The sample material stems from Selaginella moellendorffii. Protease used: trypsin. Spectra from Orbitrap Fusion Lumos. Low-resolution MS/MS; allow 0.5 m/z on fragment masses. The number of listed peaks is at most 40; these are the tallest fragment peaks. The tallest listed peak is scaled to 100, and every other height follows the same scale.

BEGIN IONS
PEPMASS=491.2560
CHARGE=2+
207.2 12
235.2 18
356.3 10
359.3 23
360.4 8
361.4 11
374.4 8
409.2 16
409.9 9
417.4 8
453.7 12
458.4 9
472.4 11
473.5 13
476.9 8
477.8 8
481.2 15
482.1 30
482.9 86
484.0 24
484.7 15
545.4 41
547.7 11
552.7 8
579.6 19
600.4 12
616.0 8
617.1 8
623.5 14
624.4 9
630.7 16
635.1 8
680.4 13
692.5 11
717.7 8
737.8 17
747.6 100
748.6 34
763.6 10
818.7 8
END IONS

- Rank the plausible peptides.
    YAFQIPDK	99%

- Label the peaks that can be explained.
  207.2 → a2
235.2 → b2
359.3 → y3
360.4 → y3+i
374.4 → y6^2
409.9 → y7^2
472.4 → y4
600.4 → y5
623.5 → b5
692.5 → a6
747.6 → y6
748.6 → y6+i
818.7 → y7

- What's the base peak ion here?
  m/z 747.6 = y6; the last 6 residues (FQIPDK), charge 1+.

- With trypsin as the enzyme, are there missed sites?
  There are none.